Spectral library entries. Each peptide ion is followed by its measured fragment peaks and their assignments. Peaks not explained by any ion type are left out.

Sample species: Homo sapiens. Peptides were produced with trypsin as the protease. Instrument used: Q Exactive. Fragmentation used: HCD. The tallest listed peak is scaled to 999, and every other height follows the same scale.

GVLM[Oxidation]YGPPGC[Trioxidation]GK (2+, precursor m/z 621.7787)
127.087; 48 (int. GP-CO)
129.103; 444 (a2)
130.087; 138 (y1-NH3)
136.076; 53 (immonium Y)
147.113; 255 (y1)
155.081; 50 (int. GP)
157.097; 180 (b2)
186.124; 72 (y2-H2O)
187.109; 39 (y2-NH3)
204.135; 655 (y2)
252.135; 79 (int. GPP)
252.171; 55 (b3-H2O)
261.127; 241 (int. LM[Oxidation])
270.182; 373 (b3)
283.111; 81 (int. M[Oxidation]Y-CO)
311.106; 85 (int. M[Oxidation]Y)
355.128; 206 (y3)
363.099; 36 (int. PGC[Trioxidation]G)
368.128; 87 (int. M[Oxidation]YG)
389.225; 32 (a4)
403.129; 54 (int. PPGC[Trioxidation])
412.150; 104 (y4)
417.217; 97 (b4)
424.190; 33 (int. LM[Oxidation]Y)
460.152; 92 (int. PPGC[Trioxidation]G)
509.203; 639 (y5)
516.280; 91 (b5-CH4SO)
573.304; 95 (b6-CH4SO)
606.256; 999 (y6)
663.278; 355 (y7)
826.341; 107 (y8)
How sure: good